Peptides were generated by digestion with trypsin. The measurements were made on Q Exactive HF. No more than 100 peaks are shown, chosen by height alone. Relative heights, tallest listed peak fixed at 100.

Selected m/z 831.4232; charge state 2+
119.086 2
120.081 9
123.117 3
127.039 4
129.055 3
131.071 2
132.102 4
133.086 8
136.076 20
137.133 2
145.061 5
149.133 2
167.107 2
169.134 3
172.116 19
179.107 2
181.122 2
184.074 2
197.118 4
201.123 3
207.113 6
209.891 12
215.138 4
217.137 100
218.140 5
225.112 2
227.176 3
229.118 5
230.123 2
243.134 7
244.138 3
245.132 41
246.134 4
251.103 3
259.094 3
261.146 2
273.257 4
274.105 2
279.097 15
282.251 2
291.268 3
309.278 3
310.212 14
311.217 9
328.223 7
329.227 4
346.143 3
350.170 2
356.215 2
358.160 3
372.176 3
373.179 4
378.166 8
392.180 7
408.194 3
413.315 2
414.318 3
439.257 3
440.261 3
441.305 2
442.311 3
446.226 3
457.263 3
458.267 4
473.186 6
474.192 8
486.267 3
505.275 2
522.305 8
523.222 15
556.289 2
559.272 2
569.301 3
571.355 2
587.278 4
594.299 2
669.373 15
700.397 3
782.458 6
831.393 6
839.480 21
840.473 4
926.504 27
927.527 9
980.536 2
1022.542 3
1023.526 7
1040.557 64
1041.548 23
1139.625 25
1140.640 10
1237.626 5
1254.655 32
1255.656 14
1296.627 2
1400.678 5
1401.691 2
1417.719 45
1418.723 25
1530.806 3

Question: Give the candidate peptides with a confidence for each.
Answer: MIYDVNSGLFRSFL (secure, 99%)

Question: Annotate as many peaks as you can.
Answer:
- 120.081: imm. F
- 132.102: y1+
- 136.076: imm. Y
- 145.061: int(SG)
- 217.137: a2+
- 218.140: a2+ iso1
- 245.132: b2+
- 246.134: b2+ iso1
- 251.103: int(YD-CO)
- 279.097: int(YD)
- 378.166: int(YDV)
- 392.180: int(IYD)
- 408.194: b3+
- 505.275: y4-NH3+
- 522.305: y4+
- 523.222: b4+
- 669.373: y5+
- 782.458: y6+
- 839.480: y7+
- 926.504: y8+
- 1022.542: y9-H2O+
- 1023.526: y9-NH3+
- 1040.557: y9+
- 1139.625: y10+
- 1237.626: y11-NH3+
- 1254.655: y11+
- 1255.656: y11+ iso1
- 1296.627: b11+
- 1400.678: y12-NH3+
- 1401.691: y12-NH3+ iso1
- 1417.719: y12+
- 1418.723: y12+ iso1
- 1530.806: y13+

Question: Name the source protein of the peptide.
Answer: Wound-induced basic protein (At3g07230, A0A654F4Y0), residues 1 to 14.

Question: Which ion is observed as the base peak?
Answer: The ion a2+ gives the peak at m/z 217.137; it corresponds to the first 2 residues (MI), charge 1+, minus CO.